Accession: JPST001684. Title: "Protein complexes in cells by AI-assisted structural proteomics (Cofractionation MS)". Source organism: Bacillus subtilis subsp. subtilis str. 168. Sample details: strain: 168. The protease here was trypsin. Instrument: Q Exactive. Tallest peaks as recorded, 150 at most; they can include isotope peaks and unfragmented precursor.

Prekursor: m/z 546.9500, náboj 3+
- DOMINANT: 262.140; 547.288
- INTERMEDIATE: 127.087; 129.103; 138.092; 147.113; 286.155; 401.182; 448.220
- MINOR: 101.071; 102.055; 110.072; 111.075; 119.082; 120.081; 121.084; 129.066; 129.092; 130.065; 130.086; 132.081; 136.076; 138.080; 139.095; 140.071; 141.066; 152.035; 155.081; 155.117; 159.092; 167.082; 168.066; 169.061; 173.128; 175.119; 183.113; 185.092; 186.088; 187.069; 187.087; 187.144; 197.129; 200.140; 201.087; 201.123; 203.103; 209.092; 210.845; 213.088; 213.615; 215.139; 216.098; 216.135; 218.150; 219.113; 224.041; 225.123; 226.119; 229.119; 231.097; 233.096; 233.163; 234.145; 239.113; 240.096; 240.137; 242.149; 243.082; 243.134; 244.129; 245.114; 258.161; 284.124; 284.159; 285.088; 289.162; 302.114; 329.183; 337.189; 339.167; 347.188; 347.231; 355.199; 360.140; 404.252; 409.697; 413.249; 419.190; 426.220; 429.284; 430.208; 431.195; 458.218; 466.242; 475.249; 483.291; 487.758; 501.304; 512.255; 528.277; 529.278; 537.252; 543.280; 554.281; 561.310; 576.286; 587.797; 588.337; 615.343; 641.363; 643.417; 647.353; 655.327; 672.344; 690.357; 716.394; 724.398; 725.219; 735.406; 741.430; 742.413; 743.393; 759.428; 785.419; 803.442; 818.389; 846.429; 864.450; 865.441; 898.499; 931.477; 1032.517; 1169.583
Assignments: 175.119 y1, 289.162 y2, 426.220 y3, 213.615 y3++, 554.281 y4, 655.327 y5, 818.389 y6, 409.697 y6++, 931.477 y7, 466.242 y7++, 1032.517 y8, 1169.583 y9, 243.134 b2, 543.280 b9++, 537.252 y4-NH3, 401.182 y6-NH3++, 576.286 y9-H2O++, 225.123 b2-H2O, 339.167 b3-H2O, 690.357 b6-H2O, 803.442 b7-H2O, 102.055 a1, 215.139 a2, 329.183 a3, 101.071 immonium Q, 110.072 immonium H, 136.076 immonium Y, 111.075 immonium H M+1
Plausible peptides:
1. ELNLHTLYTQHNR [90%]
Explained intensity: 11%
Bonds covered: 10 of 12
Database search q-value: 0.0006
Protein: Pantothenate kinase (coaA, P54556)
Taxon: Bacillus subtilis